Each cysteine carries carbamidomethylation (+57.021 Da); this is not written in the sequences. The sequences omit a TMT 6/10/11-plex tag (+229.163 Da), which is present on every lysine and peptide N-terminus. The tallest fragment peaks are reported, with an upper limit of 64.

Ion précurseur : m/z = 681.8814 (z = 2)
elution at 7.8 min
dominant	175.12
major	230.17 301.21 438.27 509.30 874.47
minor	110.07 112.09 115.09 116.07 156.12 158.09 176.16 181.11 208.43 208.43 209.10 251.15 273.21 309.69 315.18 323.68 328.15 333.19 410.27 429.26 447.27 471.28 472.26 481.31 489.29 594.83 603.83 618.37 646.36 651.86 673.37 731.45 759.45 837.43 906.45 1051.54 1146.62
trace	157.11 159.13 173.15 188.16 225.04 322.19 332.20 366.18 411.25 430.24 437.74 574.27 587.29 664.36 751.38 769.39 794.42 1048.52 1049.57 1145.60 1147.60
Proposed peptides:
  AHAHLDTGRR 0.99
Calculated mass: 1361.7479 Da | Mass error: +0.2 ppm | Matched intensity: 70% | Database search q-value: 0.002 | Source protein: Neutral alpha-glucosidase AB (GANAB, Q14697) | Location: 675-684 | Measured neutral mass: 1361.748 Da
Peak annotations: 175.12 -> y1, 489.29 -> y4, 301.21 -> b1, 438.27 -> b2, 509.30 -> b3, 646.36 -> b4, 759.45 -> b5, 874.47 -> b6, 437.74 -> b6 2+, 594.83 -> b9 2+, 157.11 -> y1-H2O, 158.09 -> y1-NH3, 471.28 -> y4-H2O, 472.26 -> y4-NH3, 587.29 -> y5-NH3, 837.43 -> y7-NH3, 273.21 -> a1, 410.27 -> a2, 481.31 -> a3, 618.37 -> a4, 731.45 -> a5, 673.37 -> prec-NH3 2+, 181.11 -> int. HA-CO, 209.10 -> int. HA, 251.15 -> int. HL, 315.18 -> int. TGR, 322.19 -> int. AHL, 366.18 -> int. HLD, 110.07 -> Imm-H, 112.09 -> Imm-R-NH3, 230.17 -> intact tag

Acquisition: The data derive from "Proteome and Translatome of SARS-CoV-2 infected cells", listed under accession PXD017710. Sampled organism(s): Homo sapiens. Sample details: run type: fraction series; material: cells; fraction: 4. The protease here was trypsin. Spectra were acquired by HCD fragmentation; the instrument was Q Exactive HF.